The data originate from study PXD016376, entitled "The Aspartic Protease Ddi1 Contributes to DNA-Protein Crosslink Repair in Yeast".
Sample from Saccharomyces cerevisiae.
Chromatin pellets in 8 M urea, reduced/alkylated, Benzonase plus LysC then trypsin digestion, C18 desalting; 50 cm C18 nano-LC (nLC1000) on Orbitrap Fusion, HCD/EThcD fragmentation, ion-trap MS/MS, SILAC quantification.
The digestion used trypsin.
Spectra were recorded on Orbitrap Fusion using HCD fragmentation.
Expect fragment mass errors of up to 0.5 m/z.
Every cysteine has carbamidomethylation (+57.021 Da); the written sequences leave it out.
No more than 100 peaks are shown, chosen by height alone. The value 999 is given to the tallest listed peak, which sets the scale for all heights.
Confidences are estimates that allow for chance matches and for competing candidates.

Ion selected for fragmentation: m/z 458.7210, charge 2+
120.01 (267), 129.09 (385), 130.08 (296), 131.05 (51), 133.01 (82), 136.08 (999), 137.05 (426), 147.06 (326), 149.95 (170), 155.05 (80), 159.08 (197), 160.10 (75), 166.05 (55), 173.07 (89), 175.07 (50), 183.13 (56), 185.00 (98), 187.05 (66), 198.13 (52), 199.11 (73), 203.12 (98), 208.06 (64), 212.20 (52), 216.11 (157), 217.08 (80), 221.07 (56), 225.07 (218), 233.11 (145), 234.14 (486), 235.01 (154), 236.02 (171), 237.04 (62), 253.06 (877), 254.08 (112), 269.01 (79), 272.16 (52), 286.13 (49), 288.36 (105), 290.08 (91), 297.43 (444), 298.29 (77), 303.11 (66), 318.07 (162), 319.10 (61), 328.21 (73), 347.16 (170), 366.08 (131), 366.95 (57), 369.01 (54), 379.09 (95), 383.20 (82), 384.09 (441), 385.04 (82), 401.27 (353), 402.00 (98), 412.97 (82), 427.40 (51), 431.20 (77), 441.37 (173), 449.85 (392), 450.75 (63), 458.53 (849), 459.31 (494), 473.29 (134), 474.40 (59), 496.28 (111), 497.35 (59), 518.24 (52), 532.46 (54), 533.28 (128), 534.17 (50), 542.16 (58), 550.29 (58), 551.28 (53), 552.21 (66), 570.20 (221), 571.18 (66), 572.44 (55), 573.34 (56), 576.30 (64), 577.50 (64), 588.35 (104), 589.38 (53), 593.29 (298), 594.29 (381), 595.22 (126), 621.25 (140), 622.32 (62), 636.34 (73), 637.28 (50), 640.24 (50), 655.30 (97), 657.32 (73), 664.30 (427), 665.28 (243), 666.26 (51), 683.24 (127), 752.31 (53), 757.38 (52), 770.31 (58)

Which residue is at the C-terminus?
Residue: lysine (K).

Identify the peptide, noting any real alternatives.
1) DHMWLSK 99%

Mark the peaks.
147.06 -> y1; 234.14 -> y2; 347.16 -> y3; 533.28 -> y4; 664.30 -> y5; 401.27 -> y6++; 253.06 -> b2; 384.09 -> b3; 570.20 -> b4; 683.24 -> b5; 770.31 -> b6; 129.09 -> y1-H2O; 216.11 -> y2-H2O; 366.08 -> b3-H2O; 552.21 -> b4-H2O; 752.31 -> b6-H2O; 225.07 -> a2; 655.30 -> a5; 449.85 -> precursor-H2O++; 159.08 -> immonium W; 385.04 -> b3 isotope; 534.17 -> y4 isotope; 571.18 -> b4 isotope

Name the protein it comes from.
Actin-related protein 2 (ARP2, P32381), residues 368 to 374.